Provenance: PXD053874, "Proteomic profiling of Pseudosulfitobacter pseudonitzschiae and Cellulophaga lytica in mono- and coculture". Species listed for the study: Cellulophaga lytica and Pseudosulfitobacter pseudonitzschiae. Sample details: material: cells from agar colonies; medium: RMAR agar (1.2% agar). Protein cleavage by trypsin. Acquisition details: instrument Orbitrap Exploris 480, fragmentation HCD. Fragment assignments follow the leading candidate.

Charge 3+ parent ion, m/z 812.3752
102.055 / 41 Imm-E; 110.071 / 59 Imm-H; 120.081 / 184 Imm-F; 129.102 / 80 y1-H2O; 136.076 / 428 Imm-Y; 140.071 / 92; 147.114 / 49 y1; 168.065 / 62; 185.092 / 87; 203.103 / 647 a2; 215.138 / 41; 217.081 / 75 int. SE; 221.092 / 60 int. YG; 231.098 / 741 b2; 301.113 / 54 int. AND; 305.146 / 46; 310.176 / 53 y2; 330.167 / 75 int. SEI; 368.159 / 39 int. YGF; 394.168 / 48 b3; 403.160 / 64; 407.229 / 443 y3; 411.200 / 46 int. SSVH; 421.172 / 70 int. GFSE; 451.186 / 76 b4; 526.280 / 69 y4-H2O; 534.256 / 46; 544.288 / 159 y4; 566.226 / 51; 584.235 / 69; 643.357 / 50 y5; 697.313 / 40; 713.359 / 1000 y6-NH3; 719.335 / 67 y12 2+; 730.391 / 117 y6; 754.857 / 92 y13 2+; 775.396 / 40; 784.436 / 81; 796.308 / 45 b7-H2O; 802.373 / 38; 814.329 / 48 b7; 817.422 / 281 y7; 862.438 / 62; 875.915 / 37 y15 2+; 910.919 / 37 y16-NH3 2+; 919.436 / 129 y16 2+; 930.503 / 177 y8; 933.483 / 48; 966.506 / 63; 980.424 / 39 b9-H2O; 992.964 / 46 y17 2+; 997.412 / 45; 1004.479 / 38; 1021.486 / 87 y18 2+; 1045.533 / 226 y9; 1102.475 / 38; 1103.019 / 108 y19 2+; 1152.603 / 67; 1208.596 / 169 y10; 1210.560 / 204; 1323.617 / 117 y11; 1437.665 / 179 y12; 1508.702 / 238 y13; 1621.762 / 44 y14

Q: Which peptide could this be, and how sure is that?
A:
1. TEYGFSEIANDYDLSSVHPYK	99%